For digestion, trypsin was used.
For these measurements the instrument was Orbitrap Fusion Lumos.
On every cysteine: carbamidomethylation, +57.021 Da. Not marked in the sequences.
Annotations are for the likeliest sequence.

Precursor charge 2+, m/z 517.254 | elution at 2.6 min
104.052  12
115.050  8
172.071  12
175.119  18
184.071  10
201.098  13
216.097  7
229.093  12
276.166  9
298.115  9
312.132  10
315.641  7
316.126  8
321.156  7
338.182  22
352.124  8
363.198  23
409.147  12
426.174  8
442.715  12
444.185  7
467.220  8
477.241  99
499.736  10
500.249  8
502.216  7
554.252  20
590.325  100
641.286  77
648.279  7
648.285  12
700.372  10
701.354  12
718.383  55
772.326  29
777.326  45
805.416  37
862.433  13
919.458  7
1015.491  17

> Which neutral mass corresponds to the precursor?
The m/z less the proton mass (1.00728), all multiplied by 2, is 1032.493 Da.

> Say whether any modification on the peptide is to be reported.
No.

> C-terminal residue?
R, that is, arginine.

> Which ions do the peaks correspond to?
  175.119 y1
  276.166 y2
  363.198 y3
  477.241 y4
  590.325 y5
  718.383 y6
  805.416 y7
  862.433 y8
  919.458 y9
  115.050 b2
  172.071 b3
  229.093 b4
  316.126 b5
  444.185 b6
  700.372 y6-H2O
  701.354 y6-NH3
  298.115 b5-H2O
  426.174 b6-H2O
  201.098 a4
  216.097 internal SQ

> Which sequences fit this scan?
GGGGSQINSTR
Match confidence: 99%
Apparently also in the isolation window: AHHSSQEMSSEYR (3+, m/z 516.89): y2 338.182, y5 641.286, b6 648.285, y6 772.326, b7 777.326